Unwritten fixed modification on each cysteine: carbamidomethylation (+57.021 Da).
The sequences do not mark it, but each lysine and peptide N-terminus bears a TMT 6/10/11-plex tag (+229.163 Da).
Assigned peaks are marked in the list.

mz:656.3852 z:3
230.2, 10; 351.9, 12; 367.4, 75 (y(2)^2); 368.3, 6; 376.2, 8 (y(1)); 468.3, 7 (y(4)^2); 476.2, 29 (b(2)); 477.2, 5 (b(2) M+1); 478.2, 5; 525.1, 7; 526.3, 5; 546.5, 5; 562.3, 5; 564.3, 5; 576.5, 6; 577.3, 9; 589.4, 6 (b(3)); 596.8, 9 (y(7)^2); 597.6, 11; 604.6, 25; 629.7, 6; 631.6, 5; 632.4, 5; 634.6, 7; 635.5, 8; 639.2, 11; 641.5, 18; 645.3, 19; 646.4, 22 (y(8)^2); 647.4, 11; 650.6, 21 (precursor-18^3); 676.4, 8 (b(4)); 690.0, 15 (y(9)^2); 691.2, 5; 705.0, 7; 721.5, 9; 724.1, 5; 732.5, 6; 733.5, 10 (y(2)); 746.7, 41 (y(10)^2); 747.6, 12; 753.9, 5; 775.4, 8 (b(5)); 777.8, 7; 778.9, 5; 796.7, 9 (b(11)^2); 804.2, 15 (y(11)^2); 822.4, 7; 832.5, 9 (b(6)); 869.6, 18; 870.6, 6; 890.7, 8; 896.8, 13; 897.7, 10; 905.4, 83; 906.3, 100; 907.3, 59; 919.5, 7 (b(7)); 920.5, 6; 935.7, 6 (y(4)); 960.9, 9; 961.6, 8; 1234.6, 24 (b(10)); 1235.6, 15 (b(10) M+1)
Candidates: {"MDLSVGSLSDKK": "99%"}
Elemental formula: C77[13C]12H154N17[15N]3O26S; Error: -2.0 ppm; Matched intensity: 37%; Backbone bonds with an ion: 10 of 11; Source protein: Trinucleotide repeat-containing gene 6B protein (TNRC6B, Q9UPQ9); Observed mass: 1966.134 Da; Order taken from the database: S9-D10

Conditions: The biological material was derived from Homo sapiens. Proteolytic enzyme: trypsin. Instrument and fragmentation method: Orbitrap Fusion, CID. Low-resolution MS/MS; allow 0.5 m/z on fragment masses.